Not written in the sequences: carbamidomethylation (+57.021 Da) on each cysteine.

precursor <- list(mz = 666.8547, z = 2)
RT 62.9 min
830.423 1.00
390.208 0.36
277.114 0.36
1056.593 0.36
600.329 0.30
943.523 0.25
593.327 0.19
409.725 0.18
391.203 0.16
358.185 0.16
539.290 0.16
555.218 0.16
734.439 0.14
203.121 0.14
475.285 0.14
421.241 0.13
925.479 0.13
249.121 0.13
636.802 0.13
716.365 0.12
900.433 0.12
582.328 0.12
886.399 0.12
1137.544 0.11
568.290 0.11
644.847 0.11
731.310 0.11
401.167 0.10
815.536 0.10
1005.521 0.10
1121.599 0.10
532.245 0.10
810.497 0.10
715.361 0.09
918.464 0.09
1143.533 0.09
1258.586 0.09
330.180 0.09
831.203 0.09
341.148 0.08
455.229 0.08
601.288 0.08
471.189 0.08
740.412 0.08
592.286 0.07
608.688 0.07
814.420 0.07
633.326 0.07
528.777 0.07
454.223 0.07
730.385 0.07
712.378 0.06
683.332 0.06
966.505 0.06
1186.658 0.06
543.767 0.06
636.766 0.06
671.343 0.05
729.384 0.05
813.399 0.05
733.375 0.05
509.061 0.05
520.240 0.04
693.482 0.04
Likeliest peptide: FEILTEPNEIK (very strong)
Calculated mass: 1331.6973 Da | Precursor mass error: -1.8 ppm | Matched intensity: 40% | Cleavages seen: 6 of 10 | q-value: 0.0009 | Order not fixed by the main ion series: L4-T5, N8-K11
Fragment ions:
* 600.33 = y5
* 729.38 = y6
* 943.52 = y8
* 1056.59 = y9
* 593.33 = y10++
* 277.11 = b2
* 390.21 = b3
* 733.38 = b6
* 830.42 = b7
* 582.33 = y5-H2O
* 813.40 = y7-NH3
* 715.36 = b6-H2O
* 249.12 = a2

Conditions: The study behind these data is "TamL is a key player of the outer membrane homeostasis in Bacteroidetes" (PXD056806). The sample was prepared from Flavobacterium johnsoniae. The study asks what the TamA-like lipoprotein TamL does in the Bacteroidota Flavobacterium johnsoniae, using an IPTG-controlled TamL depletion strain. Cells were grown with IPTG (TamL expressed) or without it (TamL depleted), and outer membrane fractions and outer membrane vesicles were compared by label-free proteomics, with lipidomics and pull-downs as further analyses. Sample conditions: medium: CYE medium. Protease: trypsin. The instrument used was timsTOF Pro.